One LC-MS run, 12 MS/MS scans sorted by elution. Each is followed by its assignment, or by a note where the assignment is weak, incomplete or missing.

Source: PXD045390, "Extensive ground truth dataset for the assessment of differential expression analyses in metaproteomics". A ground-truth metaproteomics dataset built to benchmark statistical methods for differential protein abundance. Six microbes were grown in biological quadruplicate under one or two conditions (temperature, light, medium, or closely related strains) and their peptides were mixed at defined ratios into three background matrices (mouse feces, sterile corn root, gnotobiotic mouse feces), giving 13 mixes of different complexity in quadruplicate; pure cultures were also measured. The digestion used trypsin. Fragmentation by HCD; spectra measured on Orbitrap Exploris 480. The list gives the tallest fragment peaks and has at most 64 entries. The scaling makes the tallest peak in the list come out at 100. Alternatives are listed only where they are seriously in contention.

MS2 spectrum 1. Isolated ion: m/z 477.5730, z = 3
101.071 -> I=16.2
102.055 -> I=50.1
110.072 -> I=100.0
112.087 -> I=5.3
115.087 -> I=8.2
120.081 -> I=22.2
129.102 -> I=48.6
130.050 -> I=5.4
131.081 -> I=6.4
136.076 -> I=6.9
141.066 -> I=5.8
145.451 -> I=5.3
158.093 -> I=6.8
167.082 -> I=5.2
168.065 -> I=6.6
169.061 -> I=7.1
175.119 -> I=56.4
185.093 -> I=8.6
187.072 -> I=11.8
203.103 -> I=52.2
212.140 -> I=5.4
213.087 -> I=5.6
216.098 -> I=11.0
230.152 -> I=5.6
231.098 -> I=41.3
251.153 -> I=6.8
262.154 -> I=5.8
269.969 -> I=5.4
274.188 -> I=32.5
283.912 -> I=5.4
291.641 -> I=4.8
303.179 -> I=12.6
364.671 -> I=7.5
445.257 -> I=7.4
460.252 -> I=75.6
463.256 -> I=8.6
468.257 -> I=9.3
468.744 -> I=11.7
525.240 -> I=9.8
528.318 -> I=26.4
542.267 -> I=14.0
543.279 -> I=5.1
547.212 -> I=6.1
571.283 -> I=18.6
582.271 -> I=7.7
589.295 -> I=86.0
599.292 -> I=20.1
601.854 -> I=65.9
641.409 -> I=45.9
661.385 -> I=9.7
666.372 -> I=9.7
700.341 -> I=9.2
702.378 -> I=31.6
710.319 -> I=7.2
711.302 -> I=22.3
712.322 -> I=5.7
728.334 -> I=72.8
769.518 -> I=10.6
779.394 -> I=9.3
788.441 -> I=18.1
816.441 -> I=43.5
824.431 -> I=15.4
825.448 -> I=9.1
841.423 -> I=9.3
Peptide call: QREQGEIEGEVR at M+1, probability 99%
Theoretical neutral mass: 1428.6957 Da | Neutral mass: 1429.697 Da (M+1 peak)
Peak annotations: 101.071: a(1); 102.055: E immonium; 112.087: R-17 immonium; 158.093: y(1)-17; 175.119: y(1); 274.188: y(2); 364.671: b(6)^2; 460.252: y(4); 525.240: b(4)-17; 542.267: b(4); 571.283: y(5)-18; 589.295: y(5); 599.292: b(5); 700.341: a(6); 702.378: y(6); 710.319: b(6)-18; 711.302: b(6)-17; 728.334: b(6); 841.423: b(7)

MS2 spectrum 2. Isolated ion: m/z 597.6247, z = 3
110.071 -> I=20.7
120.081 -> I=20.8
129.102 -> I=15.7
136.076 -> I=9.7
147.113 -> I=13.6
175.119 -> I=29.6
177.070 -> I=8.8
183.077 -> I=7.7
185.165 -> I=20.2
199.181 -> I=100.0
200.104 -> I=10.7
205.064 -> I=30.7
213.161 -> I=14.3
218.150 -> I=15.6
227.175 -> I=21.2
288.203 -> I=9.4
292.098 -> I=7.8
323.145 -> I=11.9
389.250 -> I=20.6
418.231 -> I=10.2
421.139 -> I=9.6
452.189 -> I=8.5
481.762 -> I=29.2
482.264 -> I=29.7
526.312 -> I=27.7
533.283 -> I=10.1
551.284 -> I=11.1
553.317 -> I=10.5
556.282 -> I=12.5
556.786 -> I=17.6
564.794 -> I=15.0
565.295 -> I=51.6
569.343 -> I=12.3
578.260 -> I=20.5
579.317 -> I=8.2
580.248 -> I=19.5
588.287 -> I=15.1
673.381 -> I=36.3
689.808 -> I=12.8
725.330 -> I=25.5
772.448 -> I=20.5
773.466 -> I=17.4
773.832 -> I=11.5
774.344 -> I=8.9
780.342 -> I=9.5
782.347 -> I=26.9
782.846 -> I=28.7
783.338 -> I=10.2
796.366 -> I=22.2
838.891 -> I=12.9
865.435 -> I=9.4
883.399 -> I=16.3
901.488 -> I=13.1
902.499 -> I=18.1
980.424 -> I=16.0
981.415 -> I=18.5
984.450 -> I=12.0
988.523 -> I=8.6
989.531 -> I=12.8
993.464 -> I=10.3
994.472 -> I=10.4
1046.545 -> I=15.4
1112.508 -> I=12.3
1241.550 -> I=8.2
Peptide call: LIANHEQTSAFC(cam)AEAK at M+1, probability 99%
Theoretical neutral mass: 1788.8465 Da | Species: Rhizobium johnstonii | Neutral mass: 1789.852 Da (M+1 peak)
Peak annotations: 110.071: H immonium; 120.081: F immonium; 129.102: y(1)-18; 147.113: y(1); 199.181: a(2); 218.150: y(2); 227.175: b(2); 323.145: internal ANH; 418.231: y(4); 452.189: internal ANHE; 578.260: y(5); 689.808: y(12)^2; 725.330: y(6); 773.832: y(14)-17^2; 782.347: y(14)^2; 782.846: y(14)^2 13C; 796.366: y(7); 838.891: y(15)^2; 883.399: y(8); 984.450: y(9); 1112.508: y(10); 1241.550: y(11)

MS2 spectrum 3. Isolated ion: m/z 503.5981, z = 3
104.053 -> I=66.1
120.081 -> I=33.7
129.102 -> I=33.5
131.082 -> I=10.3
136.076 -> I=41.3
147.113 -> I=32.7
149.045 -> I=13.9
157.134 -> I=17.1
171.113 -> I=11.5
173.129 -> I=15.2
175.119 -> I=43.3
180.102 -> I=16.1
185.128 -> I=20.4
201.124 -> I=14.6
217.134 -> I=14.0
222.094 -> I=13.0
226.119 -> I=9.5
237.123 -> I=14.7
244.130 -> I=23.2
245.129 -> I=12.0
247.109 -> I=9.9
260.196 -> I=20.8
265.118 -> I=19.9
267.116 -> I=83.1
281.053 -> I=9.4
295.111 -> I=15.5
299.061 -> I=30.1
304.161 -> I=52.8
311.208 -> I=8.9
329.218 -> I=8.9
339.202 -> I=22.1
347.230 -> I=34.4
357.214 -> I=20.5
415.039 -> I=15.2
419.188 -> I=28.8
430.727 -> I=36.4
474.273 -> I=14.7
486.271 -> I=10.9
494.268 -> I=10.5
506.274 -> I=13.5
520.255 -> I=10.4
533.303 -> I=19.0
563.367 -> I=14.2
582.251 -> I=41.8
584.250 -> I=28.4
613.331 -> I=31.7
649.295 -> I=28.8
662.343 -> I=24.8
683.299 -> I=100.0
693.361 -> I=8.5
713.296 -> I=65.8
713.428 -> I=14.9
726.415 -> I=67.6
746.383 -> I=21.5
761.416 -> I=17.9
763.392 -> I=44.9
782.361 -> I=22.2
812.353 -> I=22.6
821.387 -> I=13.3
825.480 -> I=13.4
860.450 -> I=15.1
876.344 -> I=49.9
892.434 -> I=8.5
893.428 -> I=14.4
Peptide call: KALQDGLVTYDER at M+1, probability 99%
Theoretical neutral mass: 1506.7678 Da | Neutral mass: 1507.772 Da (M+1 peak)
Peak annotations: 136.076: Y immonium; 175.119: y(1); 304.161: y(2); 419.188: y(3); 582.251: y(4); 613.331: b(6); 683.299: y(5); 726.415: b(7); 782.361: y(6); 825.480: b(8)

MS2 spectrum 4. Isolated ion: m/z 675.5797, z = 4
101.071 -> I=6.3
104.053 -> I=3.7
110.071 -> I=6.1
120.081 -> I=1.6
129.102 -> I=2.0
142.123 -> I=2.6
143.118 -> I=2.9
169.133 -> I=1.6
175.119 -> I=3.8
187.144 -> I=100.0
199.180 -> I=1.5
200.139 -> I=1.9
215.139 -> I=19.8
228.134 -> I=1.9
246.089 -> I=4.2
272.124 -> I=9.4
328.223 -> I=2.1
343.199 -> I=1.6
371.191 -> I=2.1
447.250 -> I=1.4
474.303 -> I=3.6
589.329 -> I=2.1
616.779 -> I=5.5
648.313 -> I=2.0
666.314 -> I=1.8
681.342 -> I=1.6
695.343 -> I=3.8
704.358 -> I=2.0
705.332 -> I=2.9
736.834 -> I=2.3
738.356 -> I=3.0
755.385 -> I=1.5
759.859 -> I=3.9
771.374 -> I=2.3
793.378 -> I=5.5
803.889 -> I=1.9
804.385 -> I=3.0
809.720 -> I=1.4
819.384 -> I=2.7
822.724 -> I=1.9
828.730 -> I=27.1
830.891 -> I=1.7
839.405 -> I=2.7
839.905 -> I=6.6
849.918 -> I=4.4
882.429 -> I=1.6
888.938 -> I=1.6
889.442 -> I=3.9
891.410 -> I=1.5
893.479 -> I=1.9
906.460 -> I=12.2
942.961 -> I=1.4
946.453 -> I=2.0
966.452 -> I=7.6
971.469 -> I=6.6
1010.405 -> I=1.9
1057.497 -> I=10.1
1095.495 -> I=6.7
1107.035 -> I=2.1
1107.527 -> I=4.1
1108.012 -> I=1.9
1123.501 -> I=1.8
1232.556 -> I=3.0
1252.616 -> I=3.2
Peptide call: TIGDVVGDGPKAEQVHEFDDDSVLR at M+1, probability 99%
Theoretical neutral mass: 2697.2882 Da | Neutral mass: 2698.290 Da (M+1 peak)
Peak annotations: 101.071: Q immonium; 110.071: H immonium; 120.081: F immonium; 175.119: y(1); 187.144: a(2); 200.139: internal KA; 215.139: b(2); 228.134: internal QV; 272.124: internal GDV; 371.191: internal GDVV; 474.303: y(4); 589.329: y(5); 616.779: y(10)^2; 666.314: y(11)^2; 704.358: y(6); 705.332: y(19)^3; 738.356: y(20)^3; 771.374: y(21)^3; 809.720: y(22)^3; 819.384: y(7); 828.730: y(23)^3; 942.961: y(16)^2; 966.452: y(8); 971.469: y(17)^2; 1057.497: y(19)^2; 1095.495: y(9); 1107.035: y(20)^2; 1107.527: y(20)^2 13C; 1232.556: y(10)

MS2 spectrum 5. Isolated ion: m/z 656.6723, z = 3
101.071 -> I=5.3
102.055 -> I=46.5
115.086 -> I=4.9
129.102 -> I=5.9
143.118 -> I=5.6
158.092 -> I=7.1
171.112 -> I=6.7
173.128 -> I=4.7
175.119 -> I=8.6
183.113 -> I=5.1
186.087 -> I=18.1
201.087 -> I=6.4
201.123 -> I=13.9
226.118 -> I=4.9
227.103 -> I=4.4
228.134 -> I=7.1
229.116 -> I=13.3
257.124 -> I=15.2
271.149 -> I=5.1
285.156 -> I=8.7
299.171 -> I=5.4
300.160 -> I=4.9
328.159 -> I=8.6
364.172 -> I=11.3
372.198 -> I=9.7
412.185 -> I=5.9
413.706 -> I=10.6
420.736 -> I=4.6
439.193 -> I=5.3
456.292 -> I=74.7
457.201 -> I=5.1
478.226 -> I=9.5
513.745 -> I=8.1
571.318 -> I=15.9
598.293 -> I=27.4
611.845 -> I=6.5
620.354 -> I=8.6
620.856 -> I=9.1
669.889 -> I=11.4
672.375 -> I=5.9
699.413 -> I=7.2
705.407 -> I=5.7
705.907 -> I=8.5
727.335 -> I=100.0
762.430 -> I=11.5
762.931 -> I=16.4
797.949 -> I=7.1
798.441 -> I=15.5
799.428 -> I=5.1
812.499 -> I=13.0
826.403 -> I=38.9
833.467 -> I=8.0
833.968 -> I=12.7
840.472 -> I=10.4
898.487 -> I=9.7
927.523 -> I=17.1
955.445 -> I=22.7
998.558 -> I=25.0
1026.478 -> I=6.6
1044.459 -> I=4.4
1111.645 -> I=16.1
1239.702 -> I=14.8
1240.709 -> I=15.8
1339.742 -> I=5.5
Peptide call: TVILEPQADC(cam)PAAQLANR at M+1, probability 55%
Neutral mass: 1966.995 Da (M+1 peak)
Peak annotations: 101.071: Q immonium; 102.055: E immonium; 158.092: y(1)-17; 173.128: a(2); 175.119: y(1); 183.113: b(2)-18; 201.123: b(2); 271.149: y(2)-18; 420.736: y(8)^2; 672.375: y(6); 840.472: y(8)

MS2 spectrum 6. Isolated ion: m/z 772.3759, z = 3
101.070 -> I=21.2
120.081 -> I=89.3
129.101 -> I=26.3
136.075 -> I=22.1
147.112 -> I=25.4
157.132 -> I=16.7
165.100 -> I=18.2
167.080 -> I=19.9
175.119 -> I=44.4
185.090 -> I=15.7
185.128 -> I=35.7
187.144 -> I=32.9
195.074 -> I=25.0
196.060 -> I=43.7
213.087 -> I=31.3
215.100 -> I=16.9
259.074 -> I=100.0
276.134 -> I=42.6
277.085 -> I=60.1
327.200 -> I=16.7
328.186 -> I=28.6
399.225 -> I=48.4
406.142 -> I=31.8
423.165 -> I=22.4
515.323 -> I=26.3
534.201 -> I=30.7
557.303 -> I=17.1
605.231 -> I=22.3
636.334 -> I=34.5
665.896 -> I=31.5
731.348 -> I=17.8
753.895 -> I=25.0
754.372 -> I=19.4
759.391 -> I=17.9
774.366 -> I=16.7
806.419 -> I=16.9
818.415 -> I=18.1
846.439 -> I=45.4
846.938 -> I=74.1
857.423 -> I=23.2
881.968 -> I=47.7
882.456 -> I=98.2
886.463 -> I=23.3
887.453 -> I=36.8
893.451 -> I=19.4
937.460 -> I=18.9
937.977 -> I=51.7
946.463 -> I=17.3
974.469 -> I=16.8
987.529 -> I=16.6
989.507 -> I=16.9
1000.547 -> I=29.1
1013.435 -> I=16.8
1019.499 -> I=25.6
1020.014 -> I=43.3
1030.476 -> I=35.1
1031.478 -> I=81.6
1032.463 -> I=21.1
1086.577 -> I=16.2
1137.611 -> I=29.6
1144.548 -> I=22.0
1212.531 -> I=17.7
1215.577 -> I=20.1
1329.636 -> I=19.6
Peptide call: EM(ox)FQAGELQQHLQEN(deam)GIAVR, probability 95%
Theoretical neutral mass: 2314.1012 Da | Neutral mass: 2314.106 Da
Peak annotations: 101.070: Q immonium; 120.081: F immonium; 157.132: internal IA-28; 175.119: y(1); 185.128: internal IA; 213.087: b(2)-64; 259.074: b(2)-18; 276.134: internal FQ; 277.085: b(2); 406.142: b(3)-18; 423.165: internal M(ox)FQ; 515.323: y(5); 534.201: b(4)-18; 605.231: b(5)-18; 753.895: y(13)^2; 759.391: y(7); 818.415: y(14)^2; 846.938: y(15)^2; 882.456: y(16)^2; 887.453: y(8); 937.977: y(17)-17^2; 1000.547: y(9); 1020.014: y(18)^2; 1032.463: b(9)-18; 1137.611: y(10)

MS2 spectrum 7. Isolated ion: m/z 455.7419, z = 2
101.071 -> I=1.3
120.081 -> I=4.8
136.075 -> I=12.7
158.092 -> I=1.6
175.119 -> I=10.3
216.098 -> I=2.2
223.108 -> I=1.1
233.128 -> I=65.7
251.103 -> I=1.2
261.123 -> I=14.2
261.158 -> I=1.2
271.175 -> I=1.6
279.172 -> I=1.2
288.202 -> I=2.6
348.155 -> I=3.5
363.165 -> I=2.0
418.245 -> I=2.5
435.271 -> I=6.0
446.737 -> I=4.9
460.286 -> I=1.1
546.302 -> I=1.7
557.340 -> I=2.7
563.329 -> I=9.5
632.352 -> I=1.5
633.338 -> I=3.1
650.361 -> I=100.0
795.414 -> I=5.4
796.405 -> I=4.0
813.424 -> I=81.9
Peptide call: PYSQFLR, probability 99%
Theoretical neutral mass: 909.4709 Da | Neutral mass: 909.469 Da | Specificity: one end was not made by the enzyme
Peak annotations: 101.071: Q immonium; 120.081: F immonium; 136.075: Y immonium; 158.092: y(1)-17; 175.119: y(1); 216.098: internal SQ; 223.108: internal YS-28; 233.128: a(2); 251.103: internal YS; 261.123: b(2); 261.158: internal FL; 271.175: y(2)-17; 288.202: y(2); 348.155: b(3); 363.165: internal SQF; 418.245: y(3)-17; 435.271: y(3); 446.737: prec-18^2; 546.302: y(4)-17; 563.329: y(4); 632.352: y(5)-18; 633.338: y(5)-17; 650.361: y(5); 795.414: y(6)-18; 813.424: y(6)

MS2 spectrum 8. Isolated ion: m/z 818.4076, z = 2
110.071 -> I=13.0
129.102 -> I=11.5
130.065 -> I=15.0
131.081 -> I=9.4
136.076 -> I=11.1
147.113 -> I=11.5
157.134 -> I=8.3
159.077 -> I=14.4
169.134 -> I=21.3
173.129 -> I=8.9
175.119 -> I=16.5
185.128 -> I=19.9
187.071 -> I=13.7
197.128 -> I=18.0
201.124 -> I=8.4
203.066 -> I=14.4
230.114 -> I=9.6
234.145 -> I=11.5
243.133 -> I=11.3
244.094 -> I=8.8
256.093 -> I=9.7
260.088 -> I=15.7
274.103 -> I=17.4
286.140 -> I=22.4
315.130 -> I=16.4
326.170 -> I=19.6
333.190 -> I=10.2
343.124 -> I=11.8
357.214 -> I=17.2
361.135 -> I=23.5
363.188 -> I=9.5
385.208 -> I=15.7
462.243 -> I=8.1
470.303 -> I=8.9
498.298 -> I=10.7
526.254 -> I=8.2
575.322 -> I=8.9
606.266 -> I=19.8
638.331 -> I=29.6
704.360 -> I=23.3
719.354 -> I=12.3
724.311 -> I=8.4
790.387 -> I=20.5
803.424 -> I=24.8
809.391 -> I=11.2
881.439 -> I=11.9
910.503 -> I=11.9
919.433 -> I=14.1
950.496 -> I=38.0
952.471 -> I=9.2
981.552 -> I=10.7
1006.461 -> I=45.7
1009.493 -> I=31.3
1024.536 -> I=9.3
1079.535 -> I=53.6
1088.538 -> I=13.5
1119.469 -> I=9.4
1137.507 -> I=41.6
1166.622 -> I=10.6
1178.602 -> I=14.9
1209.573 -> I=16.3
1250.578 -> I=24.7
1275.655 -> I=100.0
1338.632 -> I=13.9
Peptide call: LGDVLMSEAIAAC(cam)ER at M+1, probability 90%
Theoretical neutral mass: 1633.7804 Da | Neutral mass: 1634.801 Da (M+1 peak)
Peak annotations: 175.119: y(1); 286.140: b(3); 357.214: a(4); 385.208: b(4); 606.266: y(5); 719.354: y(6); 790.387: y(7); 809.391: prec-17^2; 919.433: y(8); 1006.461: y(9); 1137.507: y(10); 1250.578: y(11)

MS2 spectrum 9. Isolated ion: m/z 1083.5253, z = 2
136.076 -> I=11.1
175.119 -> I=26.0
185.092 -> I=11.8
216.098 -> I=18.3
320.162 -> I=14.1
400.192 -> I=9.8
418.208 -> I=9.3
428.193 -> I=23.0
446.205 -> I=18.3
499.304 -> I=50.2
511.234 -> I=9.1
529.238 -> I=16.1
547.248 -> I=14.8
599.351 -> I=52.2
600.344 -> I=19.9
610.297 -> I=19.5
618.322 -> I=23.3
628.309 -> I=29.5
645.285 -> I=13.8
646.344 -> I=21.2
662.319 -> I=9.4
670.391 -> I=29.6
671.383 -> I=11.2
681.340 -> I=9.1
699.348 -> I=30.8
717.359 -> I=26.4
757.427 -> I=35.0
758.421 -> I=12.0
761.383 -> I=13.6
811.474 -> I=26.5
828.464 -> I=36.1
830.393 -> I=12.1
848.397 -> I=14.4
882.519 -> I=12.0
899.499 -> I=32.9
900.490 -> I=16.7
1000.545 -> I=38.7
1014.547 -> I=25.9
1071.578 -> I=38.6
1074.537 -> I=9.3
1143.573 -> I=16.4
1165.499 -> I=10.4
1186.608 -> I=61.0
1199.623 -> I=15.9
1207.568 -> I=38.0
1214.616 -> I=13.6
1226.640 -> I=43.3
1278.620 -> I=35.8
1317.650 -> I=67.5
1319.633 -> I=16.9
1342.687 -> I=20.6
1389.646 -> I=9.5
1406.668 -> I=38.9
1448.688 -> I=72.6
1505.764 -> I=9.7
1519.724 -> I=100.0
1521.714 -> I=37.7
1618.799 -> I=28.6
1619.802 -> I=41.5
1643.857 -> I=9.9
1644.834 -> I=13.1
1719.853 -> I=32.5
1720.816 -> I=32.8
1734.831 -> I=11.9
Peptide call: GGPSFTVAMMDATAASAPEVVR at M+1, probability 99%
Theoretical neutral mass: 2164.0293 Da | Neutral mass: 2165.036 Da (M+1 peak)
Peak annotations: 175.119: y(1); 185.092: internal PS; 418.208: a(5); 428.193: b(5)-18; 446.205: b(5); 529.238: b(6)-18; 547.248: b(6); 599.351: y(5); 628.309: b(7)-18; 670.391: y(6); 699.348: b(8)-18; 717.359: b(8); 757.427: y(7); 828.464: y(8); 830.393: b(9)-18; 848.397: b(9); 899.499: y(9); 1000.545: y(10); 1071.578: y(11); 1165.499: b(12); 1186.608: y(12); 1317.650: y(13); 1448.688: y(14); 1519.724: y(15); 1618.799: y(16); 1619.802: y(16) 13C; 1719.853: y(17)

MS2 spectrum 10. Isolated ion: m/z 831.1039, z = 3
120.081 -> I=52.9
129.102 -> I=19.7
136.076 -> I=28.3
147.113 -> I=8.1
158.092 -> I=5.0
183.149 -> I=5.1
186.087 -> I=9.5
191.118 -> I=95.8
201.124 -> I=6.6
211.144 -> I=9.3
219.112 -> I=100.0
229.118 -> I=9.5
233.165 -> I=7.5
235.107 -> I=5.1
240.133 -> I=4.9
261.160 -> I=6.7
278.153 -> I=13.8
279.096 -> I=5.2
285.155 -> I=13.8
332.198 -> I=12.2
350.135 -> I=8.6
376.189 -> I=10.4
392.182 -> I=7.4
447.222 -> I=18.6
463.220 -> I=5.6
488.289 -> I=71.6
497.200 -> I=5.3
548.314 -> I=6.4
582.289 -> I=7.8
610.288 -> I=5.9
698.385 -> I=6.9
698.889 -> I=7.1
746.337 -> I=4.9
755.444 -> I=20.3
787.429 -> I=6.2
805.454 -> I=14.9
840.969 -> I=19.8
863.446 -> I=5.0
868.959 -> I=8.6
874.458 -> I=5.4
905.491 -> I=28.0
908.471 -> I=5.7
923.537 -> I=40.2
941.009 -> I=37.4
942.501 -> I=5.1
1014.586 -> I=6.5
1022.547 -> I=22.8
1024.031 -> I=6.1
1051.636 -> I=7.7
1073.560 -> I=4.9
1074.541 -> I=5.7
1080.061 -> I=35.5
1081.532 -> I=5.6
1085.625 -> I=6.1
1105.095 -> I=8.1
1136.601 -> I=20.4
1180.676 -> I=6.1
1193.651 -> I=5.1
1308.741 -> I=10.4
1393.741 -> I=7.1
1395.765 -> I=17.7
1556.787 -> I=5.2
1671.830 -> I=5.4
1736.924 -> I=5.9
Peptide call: AFLDYAEATLSGAEKPAPAVPLMK at M+1, probability 99%
Theoretical neutral mass: 2489.2876 Da | Species: Rhizobium johnstonii | Neutral mass: 2490.290 Da (M+1 peak)
Peak annotations: 120.081: F immonium; 129.102: y(1)-18; 136.076: Y immonium; 147.113: y(1); 183.149: internal PL-28; 191.118: a(2); 201.124: internal LS; 211.144: internal PL; 219.112: b(2); 229.118: internal LD; 233.165: internal FL-28; 235.107: internal YA; 240.133: internal APA; 261.160: internal FL; 278.153: y(2); 279.096: internal DY; 332.198: b(3); 350.135: internal DYA; 376.189: internal FLD; 392.182: internal LDY; 447.222: b(4); 463.220: internal LDYA; 488.289: y(4); 582.289: a(5); 610.288: b(5); 698.385: y(14)^2; 698.889: y(14)^2 13C; 755.444: y(7); 805.454: y(16)^2; 840.969: y(17)^2; 905.491: y(18)^2; 923.537: y(9); 941.009: y(19)^2; 1022.547: y(20)^2; 1051.636: y(10); 1080.061: y(21)^2; 1136.601: y(22)^2; 1180.676: y(11); 1308.741: y(13); 1395.765: y(14)

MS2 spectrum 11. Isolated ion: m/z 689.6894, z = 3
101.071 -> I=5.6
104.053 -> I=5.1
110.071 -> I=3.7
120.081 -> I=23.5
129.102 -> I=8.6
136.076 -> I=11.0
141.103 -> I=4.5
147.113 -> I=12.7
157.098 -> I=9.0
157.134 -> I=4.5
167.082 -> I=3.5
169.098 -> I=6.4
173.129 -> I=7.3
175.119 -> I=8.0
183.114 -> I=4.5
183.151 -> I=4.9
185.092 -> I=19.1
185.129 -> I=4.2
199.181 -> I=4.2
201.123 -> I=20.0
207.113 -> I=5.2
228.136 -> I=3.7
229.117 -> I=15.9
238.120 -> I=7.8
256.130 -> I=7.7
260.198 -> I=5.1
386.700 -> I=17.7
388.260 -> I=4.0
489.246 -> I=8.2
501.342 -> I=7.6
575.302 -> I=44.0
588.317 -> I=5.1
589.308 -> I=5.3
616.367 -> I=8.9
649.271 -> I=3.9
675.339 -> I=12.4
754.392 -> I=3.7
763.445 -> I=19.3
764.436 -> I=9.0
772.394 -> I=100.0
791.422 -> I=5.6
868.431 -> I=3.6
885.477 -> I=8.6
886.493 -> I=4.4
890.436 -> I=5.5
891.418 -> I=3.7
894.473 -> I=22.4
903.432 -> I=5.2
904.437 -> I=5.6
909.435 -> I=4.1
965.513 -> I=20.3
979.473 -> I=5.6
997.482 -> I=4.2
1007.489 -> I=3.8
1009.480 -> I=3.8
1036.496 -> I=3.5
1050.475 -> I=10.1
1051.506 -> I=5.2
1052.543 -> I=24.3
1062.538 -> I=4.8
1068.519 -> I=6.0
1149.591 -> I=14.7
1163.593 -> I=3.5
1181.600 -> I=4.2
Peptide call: VTFTGQEFSALLPSVANER at M+1, probability 99%
Theoretical neutral mass: 2065.0480 Da | Neutral mass: 2066.046 Da (M+1 peak)
Peak annotations: 101.071: Q immonium; 120.081: F immonium; 173.129: a(2); 175.119: y(1); 183.114: b(2)-18; 201.123: b(2); 386.700: y(7)^2; 489.246: y(4); 588.317: y(5); 675.339: y(6); 754.392: y(7)-18; 772.394: y(7); 885.477: y(8); 997.482: b(9); 1050.475: b(10)-18; 1068.519: b(10); 1163.593: b(11)-18; 1181.600: b(11)

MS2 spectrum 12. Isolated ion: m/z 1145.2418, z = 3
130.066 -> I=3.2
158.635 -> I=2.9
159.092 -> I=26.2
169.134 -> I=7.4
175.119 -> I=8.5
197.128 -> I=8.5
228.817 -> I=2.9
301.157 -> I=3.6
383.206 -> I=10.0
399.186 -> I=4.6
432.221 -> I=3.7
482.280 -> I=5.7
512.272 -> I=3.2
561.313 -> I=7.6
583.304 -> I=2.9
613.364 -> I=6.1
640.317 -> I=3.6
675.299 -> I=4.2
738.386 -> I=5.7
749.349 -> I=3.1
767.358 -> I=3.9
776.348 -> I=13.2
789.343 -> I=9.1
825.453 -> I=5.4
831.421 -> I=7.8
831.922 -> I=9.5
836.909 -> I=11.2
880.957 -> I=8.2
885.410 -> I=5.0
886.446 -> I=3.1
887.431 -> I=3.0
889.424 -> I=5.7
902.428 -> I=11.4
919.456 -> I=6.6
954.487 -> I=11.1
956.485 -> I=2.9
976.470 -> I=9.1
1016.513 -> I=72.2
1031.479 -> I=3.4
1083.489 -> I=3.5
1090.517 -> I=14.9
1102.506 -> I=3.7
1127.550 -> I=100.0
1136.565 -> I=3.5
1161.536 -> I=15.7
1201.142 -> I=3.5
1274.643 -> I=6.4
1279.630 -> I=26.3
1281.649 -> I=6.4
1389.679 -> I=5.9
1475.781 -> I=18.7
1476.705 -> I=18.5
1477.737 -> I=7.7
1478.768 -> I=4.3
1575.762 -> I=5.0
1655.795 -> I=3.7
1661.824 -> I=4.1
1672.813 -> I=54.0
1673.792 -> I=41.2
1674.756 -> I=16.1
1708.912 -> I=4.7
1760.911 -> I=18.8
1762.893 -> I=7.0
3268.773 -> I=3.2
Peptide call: LIETRPDEPPMPVWVPVSDLANSLTQDDAAR at M+1, probability 99%
Theoretical neutral mass: 3431.7031 Da | Species: Rhizobium johnstonii | Neutral mass: 3432.704 Da (M+1 peak)
Peak annotations: 159.092: W immonium; 169.134: internal PV-28; 175.119: y(1); 197.128: internal PV; 383.206: internal PVW; 399.186: internal PVSD; 432.221: y(4); 482.280: internal PVWV; 512.272: internal PVSDL; 583.304: internal PVSDLA; 613.364: b(5); 640.317: b(11)^2; 675.299: y(6); 738.386: b(13)^2; 776.348: y(7); 825.453: b(7); 831.421: b(14)^2; 831.922: b(14)^2 13C; 836.909: y(16)^2; 880.957: b(15)^2; 886.446: y(17)^2; 889.424: y(8); 954.487: b(8); 976.470: y(9); 1090.517: y(10); 1136.565: b(20)^2; 1161.536: y(11); 1274.643: y(12); 1279.630: b(11); 1389.679: y(13); 1475.781: b(13); 1476.705: y(14); 1575.762: y(15); 1655.795: y(16)-17; 1661.824: b(14); 1672.813: y(16); 1760.911: b(15)